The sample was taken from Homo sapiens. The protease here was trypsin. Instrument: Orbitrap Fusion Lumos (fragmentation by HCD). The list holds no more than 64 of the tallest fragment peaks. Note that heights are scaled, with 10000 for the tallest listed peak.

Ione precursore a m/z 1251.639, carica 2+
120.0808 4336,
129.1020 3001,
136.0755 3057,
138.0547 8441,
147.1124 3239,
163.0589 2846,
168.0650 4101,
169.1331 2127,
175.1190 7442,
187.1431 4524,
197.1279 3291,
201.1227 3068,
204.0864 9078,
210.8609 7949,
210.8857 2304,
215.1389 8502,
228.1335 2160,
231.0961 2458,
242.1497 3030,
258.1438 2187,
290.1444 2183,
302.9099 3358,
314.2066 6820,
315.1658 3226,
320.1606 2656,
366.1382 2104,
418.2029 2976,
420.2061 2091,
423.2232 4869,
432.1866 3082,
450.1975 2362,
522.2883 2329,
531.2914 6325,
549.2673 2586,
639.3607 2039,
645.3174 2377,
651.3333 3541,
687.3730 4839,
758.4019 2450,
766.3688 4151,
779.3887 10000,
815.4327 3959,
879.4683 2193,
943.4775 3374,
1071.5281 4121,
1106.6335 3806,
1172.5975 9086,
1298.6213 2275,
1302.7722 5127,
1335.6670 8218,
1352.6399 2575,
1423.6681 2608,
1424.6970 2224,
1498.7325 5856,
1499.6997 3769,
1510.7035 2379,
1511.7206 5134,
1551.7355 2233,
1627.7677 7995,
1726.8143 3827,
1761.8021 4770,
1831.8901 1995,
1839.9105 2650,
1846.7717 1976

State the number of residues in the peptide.
Length: 21 residues.

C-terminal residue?
Arginine [R].

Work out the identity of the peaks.
y1 +R 175.1190
y2 +D 290.1444
y3 +Q 418.2029
y4 +L 531.2914
y6 +GV 687.3730
y7 +Q 815.4327
y8 +Q 943.4775
y10 +TQ 1172.5975
y11 +Y 1335.6670
y12 +Y 1498.7325
y13 +E 1627.7677
y14 +V 1726.8143
y15 +L 1839.9105
b3 +FAT 320.1606
b6-H2O 645.3174
b7-H2O 758.4019
imm. F 120.0808
imm. Y 136.0755

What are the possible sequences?
FATLTELVEYYTQQQGVLQDR (0.99)

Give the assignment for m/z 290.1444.
The ion y2 accounts for m/z 290.1444: the last 2 residues (DR), charge 1+.